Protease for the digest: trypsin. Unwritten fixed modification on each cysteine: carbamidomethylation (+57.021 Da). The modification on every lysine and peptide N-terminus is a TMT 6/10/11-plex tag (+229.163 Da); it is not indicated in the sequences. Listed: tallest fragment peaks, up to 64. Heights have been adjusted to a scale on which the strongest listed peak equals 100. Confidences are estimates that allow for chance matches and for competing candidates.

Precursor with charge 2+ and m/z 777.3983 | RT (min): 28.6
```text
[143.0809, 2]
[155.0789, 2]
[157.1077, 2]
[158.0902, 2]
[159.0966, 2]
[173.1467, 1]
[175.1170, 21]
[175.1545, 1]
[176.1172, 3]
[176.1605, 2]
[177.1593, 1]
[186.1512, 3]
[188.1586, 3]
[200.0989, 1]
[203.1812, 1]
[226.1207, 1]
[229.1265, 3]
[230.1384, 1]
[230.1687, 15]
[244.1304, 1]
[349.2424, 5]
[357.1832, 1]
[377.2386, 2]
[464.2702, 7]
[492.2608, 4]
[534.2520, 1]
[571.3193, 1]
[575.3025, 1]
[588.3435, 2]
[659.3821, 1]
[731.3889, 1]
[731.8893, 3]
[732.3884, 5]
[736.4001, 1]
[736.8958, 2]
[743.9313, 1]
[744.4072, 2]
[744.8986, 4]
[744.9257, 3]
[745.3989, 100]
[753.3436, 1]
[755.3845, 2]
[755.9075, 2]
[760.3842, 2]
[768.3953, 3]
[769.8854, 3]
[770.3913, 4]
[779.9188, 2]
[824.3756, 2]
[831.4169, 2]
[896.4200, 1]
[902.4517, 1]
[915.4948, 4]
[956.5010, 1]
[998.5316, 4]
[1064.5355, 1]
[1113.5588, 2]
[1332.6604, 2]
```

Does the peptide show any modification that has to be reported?
Yes. The peptide carries the following: oxidation on M3.

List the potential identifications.
FDM(+15.99)GGAAATLGAAR
Confidence: confident

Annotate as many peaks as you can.
mz,ion
175.1170,y1
588.3435,y6
659.3821,y7
915.4948,y11
377.2386,b1
492.2608,b2
753.3436,b5
824.3756,b6
157.1077,y1-H2O
158.0902,y1-NH3
229.1265,y2-NH3
357.1832,y4-NH3
571.3193,y6-NH3
998.5316,y12-CH4SO
1113.5588,y13-CH4SO
575.3025,b3-CH4SO
831.4169,b7-CH4SO
902.4517,b8-CH4SO
349.2424,a1
464.2702,a2
745.3989,parent-CH4SO++
768.3953,parent-H2O++
230.1687,whole tag